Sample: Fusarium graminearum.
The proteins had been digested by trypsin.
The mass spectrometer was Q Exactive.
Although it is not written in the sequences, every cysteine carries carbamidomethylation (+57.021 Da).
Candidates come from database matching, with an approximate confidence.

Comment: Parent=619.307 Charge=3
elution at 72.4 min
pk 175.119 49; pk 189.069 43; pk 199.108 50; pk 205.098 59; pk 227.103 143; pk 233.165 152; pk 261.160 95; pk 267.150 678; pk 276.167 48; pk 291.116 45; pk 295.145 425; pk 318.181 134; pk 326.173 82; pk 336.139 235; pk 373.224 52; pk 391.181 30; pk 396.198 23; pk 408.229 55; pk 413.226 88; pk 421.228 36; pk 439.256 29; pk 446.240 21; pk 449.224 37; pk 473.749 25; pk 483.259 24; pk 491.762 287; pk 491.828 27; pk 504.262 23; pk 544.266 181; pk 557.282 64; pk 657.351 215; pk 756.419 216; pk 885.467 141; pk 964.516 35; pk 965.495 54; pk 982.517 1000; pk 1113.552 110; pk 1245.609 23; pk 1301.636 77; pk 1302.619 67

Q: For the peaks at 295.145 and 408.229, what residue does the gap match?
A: The peaks are 113.084 apart, matching leucine or isoleucine (L/I) with residue mass 113.084.

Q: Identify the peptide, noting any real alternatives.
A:
1. FFLFGMMPEVIMHTR	secure, 99%

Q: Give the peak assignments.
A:
ion	m/z
y1	175.119
int GM	189.069
int PE-CO	199.108
int FG	205.098
int PE	227.103
int FL-CO	233.165
int FL	261.160
a2	267.150
y2	276.167
b2	295.145
int LFG	318.181
int PEV	326.173
int FGM	336.139
y3-NH3	396.198
b3	408.229
y3	413.226
int PEVI	439.256
int LFGM	449.224
y8++	491.762
y4	544.266
y9++	557.282
y5	657.351
y6	756.419
y7	885.467
y8-NH3	965.495
y8	982.517
y9	1113.552